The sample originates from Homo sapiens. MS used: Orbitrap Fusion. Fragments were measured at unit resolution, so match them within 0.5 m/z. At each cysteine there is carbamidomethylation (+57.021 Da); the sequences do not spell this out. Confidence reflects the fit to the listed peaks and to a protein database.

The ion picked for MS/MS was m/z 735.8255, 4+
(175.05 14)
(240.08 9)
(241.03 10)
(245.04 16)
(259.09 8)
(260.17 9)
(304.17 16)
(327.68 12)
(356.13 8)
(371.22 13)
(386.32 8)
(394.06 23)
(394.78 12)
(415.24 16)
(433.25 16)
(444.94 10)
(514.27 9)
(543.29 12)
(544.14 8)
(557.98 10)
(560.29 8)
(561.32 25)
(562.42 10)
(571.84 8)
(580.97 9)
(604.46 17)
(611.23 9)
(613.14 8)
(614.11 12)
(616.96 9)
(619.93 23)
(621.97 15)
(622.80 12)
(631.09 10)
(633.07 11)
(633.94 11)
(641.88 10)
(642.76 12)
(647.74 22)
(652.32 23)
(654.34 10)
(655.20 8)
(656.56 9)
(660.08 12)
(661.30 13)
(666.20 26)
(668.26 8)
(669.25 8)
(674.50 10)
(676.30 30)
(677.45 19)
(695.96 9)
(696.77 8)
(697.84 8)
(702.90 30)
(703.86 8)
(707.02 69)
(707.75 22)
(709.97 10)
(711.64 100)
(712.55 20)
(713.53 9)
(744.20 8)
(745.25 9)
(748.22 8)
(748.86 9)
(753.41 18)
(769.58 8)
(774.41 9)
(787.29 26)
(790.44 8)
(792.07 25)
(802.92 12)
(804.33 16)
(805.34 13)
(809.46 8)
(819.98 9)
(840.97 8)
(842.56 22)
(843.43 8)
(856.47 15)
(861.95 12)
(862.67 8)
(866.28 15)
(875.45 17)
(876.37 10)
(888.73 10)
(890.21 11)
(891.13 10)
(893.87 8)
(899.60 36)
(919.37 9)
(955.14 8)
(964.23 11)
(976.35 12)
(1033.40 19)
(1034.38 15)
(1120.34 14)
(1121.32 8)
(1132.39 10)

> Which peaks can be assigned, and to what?
260.17 y2; 774.41 y6; 840.97 y14^2; 415.24 b3; 543.29 b4; 787.29 b6; 709.97 b12^2; 745.25 b13^2; 955.14 b16^2; 748.22 y13-H3PO4^2; 654.34 b5-H2O; 899.60 y16-H3PO4^2 or b23-H3PO4^3; 711.64 parent-H3PO4^4

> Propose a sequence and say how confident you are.
REEKEDEENTSAADHS[Phospho]EEEKKELK - 0.98